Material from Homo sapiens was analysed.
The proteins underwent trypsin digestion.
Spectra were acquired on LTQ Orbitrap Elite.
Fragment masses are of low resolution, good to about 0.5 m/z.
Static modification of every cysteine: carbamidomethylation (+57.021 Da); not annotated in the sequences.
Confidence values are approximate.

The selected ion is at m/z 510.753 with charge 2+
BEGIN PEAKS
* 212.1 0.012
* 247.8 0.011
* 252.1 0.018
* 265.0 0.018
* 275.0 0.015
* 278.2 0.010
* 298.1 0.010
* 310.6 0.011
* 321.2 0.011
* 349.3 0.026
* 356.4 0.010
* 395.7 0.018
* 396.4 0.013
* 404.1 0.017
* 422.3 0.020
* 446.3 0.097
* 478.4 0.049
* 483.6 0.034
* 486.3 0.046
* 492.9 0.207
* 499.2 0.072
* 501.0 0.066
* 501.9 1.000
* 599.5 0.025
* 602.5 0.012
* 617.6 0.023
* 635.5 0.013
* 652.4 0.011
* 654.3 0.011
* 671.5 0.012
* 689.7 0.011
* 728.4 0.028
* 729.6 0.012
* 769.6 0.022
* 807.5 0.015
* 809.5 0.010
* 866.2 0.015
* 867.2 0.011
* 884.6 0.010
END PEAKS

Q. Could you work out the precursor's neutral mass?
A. 1019.491 Da; that is (m/z − 1.00728) times 2.

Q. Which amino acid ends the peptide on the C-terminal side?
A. Lysine, i.e. K.

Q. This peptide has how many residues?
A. 8 residues long.

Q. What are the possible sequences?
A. EYEIHHGK[Label:13C(6)15N(2)]
Probability correct: 99%

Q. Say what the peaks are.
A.
mz,ion
349.3,y3
446.3,y7 2+
486.3,y4
501.9,prec-H2O 2+
599.5,y5
728.4,y6
729.6,y6 isotope

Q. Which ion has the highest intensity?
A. m/z 501.9 is prec-H2O 2+: the whole peptide after loss of water.

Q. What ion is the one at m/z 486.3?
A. Identity of m/z 486.3: y4 - the last 4 residues (HHGK), charge 1+.